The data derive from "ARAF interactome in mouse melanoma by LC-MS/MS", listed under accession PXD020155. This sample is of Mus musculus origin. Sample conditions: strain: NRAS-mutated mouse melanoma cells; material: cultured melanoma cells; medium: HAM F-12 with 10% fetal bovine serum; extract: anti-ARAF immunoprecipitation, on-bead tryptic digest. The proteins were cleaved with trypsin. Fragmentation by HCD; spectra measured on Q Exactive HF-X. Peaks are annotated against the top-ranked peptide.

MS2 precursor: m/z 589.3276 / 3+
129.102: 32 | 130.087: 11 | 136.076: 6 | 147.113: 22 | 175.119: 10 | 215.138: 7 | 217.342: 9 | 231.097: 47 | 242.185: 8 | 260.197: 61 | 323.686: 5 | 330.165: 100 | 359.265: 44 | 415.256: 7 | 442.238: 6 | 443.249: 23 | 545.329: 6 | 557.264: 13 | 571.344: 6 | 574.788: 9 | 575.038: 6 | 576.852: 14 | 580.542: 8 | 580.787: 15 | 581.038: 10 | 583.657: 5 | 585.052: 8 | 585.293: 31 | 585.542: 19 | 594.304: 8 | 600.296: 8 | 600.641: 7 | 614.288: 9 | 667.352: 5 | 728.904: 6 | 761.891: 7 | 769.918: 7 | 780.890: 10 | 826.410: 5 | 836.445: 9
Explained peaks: y10^2+ (576.85), y1 (175.12), b5 (614.29), b10-H2O^2+ (574.79), y13^2+ (769.92), precursor-NH3^3+ (583.66), b12-NH3^2+ (667.35)
Interpretation: AREQEAREPVLAQLR, weak
Neutral mass: 1764.961 Da